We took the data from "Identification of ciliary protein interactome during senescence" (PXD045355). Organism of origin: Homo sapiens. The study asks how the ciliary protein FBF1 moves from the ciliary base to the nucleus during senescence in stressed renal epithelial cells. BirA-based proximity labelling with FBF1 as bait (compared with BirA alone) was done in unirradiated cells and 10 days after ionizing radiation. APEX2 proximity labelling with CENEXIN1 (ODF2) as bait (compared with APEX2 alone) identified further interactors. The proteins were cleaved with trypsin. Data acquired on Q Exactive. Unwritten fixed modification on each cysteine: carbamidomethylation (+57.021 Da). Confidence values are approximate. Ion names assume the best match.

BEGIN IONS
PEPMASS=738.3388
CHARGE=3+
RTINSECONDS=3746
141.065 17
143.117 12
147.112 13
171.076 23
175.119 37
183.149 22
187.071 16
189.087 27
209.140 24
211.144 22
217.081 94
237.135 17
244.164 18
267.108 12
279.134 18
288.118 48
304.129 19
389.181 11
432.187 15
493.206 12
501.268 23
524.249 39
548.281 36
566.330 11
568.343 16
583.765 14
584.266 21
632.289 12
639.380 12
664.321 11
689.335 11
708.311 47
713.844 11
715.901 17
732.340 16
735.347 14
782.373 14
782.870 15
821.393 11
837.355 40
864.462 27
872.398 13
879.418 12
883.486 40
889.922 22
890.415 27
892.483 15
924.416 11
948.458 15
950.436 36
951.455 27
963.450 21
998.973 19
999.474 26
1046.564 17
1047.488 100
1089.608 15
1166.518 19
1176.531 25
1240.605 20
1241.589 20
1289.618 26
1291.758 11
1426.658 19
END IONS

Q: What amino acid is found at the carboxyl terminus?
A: Arginine (R)

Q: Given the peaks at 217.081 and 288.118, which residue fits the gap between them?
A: Gap: 71.037 | Match: alanine (A) | Residue mass: 71.037

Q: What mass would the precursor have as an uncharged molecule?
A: 2211.995 Da, where the mass equals 3 times (m/z − 1.00728).

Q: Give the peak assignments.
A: 175.119 = y1 +R, 548.281 = y4 +PFE, 708.311 = y5 +C, 837.355 = y6 +E, 950.436 = y7 +L, 1047.488 = y8 +P, 524.249 = y8++, 1176.531 = y9 +E, 1289.618 = y10 +L, 713.844 = y11++ +H, 782.373 = y12++ +H, 889.922 = y14++ +SQ, 963.450 = y15++ +F, 998.973 = y16++ +A, 217.081 = b2 +TD, 288.118 = b3 +A, 1166.518 = b10, 583.765 = b10++, 632.289 = b11++ +P, 189.087 = a2, 732.340 = p-H2O+++, 183.149 = int PL-CO, 187.071 = int DA, 211.144 = int PL, 584.266 = b10++ M+1, 782.870 = y12++ M+1, 999.474 = y16++ M+1

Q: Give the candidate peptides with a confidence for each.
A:
1. TDAFSQHHLEPLECPFER - 0.99